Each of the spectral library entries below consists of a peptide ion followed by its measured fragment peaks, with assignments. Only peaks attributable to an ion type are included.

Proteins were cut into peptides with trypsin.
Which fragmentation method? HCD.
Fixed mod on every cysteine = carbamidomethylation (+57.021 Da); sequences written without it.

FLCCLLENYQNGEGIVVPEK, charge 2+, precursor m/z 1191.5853
{"mz": 233.17, "int": 7} = a2
{"mz": 258.14, "int": 5} = y2-18
{"mz": 276.16, "int": 5} = y2
{"mz": 373.21, "int": 100} = y3
{"mz": 421.19, "int": 11} = b3
{"mz": 434.16, "int": 14} = LCC internal
{"mz": 472.28, "int": 24} = y4
{"mz": 571.35, "int": 5} = y5
{"mz": 581.22, "int": 5} = b4
{"mz": 694.30, "int": 7} = b5
{"mz": 741.46, "int": 8} = y7
{"mz": 927.51, "int": 7} = y9
{"mz": 1169.60, "int": 9} = y11
{"mz": 1195.52, "int": 5} = b9-18
{"mz": 1332.69, "int": 7} = y12
{"mz": 1446.72, "int": 10} = y13
{"mz": 1575.76, "int": 12} = y14
Match probability: 99%